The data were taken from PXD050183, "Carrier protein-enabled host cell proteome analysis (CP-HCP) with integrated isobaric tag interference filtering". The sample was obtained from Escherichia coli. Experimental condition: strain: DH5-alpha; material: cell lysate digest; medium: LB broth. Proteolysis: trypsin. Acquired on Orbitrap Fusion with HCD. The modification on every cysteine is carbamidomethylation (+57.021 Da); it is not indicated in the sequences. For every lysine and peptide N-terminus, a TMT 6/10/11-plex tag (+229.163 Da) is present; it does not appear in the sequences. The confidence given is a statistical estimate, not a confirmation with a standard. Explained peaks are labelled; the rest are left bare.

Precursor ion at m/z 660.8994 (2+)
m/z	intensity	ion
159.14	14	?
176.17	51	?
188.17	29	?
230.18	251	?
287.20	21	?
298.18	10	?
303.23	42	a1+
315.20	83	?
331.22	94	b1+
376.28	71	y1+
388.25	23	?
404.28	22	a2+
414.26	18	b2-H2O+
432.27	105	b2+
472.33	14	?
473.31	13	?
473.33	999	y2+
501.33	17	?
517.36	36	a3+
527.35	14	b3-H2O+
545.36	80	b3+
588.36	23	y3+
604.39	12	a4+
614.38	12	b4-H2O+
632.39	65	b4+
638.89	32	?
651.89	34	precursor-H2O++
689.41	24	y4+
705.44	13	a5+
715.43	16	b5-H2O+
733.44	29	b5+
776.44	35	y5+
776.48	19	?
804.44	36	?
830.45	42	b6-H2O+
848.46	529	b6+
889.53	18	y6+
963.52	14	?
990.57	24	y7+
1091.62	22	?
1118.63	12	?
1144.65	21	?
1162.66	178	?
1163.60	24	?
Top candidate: TTLSTDPK
Estimated probability: 99%
Not ruled out: none
Mass error: +10.6 ppm; Matched intensity: 73%; Bonds covered: 7 of 7; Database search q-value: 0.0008; Protein match: Phosphoenolpyruvate carboxykinase (ATP) (pckA, Q8X733); Neutral mass: 1319.784 Da